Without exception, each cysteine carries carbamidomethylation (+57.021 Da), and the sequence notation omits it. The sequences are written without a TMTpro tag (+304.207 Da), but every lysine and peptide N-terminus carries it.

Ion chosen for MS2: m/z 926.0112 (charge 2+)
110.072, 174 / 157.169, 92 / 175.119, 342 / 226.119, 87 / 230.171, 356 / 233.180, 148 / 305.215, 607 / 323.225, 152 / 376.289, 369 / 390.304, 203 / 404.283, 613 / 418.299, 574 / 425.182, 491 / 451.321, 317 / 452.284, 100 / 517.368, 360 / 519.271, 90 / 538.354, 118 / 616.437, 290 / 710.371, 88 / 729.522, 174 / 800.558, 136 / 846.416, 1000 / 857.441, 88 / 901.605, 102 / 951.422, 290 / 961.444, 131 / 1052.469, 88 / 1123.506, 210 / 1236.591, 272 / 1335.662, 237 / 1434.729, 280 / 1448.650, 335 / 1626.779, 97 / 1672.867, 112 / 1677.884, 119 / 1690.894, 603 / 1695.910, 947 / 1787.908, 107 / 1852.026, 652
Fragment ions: y1 +K at 451.321; y2 +S at 538.354; b1 +F at 452.284; b3 +EE at 710.371; b4 +F at 857.441; tag ion at 305.215
Proposed peptides: {"FEEFQNTLSK": "90%"}
Mods: only the fixed ones
Molecular formula: C72[13C]14H133N15[15N]4O25
Theoretical neutral mass: 1850.0071 Da
Precursor error: +0.4 ppm
Share of listed intensity explained: 11%
From protein: Alpha-taxilin (TXLNA, P40222)
Protein positions: 394-403
Organism: Homo sapiens

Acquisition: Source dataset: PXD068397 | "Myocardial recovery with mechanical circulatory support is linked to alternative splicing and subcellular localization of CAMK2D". The biological source of the sample is Homo sapiens. The digest was prepared with trypsin. The instrument was Q Exactive HF-X. Processing: isotope clusters collapsed and converted to charge 1; other peaks left as measured.